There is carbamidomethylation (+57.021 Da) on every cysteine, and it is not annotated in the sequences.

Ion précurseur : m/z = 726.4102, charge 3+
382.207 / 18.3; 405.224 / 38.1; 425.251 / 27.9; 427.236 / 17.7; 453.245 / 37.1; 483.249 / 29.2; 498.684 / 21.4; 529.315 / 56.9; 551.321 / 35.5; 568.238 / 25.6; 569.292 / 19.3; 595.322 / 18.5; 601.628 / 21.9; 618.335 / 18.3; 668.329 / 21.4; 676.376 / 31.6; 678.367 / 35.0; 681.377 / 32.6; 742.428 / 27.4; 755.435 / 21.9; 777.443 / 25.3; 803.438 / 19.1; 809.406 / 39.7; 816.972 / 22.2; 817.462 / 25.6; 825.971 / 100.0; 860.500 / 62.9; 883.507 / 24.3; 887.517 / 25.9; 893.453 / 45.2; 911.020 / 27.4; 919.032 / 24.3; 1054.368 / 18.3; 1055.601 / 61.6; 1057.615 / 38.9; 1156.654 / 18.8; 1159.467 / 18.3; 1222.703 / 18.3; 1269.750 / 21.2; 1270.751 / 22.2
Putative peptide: ELVNAPANVLTPAVLAEEAKK
Confidence: highly likely
Lower-ranked matches: none
Chemical formula: C97H165N25O31; Precursor mass error: -0.7 ppm; Intensity explained: 31%; Cleavages seen: 7 of 20; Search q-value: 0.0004; Precursor neutral mass: 2176.209 Da
Fragment annotation: y16^2+ 825.971 | y10 1055.601 | b8 809.406 | y8 887.517 | y16-NH3^2+ 817.462 | y15^2+ 777.443 | y16-H2O^2+ 816.972 | y12 isotope 1270.751 | y12 1269.750 | y11 1156.654 | internal-VNAP 382.207

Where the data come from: The sample analysed here came from Nicotiana benthamiana. Digestion of the proteins employed trypsin.